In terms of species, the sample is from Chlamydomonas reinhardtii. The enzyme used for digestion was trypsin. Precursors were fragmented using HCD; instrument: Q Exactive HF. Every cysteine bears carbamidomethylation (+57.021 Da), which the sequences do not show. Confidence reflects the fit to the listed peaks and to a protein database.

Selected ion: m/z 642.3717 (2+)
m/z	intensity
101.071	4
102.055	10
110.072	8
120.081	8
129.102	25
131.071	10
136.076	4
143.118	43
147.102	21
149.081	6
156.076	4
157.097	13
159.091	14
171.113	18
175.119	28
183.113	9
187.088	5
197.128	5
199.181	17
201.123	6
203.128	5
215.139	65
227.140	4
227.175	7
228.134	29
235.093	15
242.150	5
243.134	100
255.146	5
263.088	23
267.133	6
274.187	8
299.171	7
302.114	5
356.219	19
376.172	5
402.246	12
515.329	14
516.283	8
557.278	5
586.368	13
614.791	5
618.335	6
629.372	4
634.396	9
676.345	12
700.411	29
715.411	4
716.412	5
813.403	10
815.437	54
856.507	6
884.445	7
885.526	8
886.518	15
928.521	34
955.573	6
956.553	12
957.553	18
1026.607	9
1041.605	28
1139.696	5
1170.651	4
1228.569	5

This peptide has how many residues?
Number of residues: 11.

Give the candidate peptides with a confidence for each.
LELLDNALQVR, almost certain

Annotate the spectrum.
101.071 -> imm Q, 102.055 -> imm E, 175.119 -> y1, 199.181 -> int. LL-28, 215.139 -> a2, 227.175 -> int. LL, 228.134 -> int. QV, 242.150 -> int. LQ, 243.134 -> b2, 274.187 -> y2, 299.171 -> int. NAL, 356.219 -> b3, 402.246 -> y3, 515.329 -> y4, 586.368 -> y5, 700.411 -> y6, 815.437 -> y7, 928.521 -> y8, 1041.605 -> y9, 1170.651 -> y10
Probable second peptide in the scan: GLEDWVDTQAHGMELAR (3+), giving 171.113 -> b2, 676.345 -> y6, 813.403 -> y7, 884.445 -> y8, 1228.569 -> y11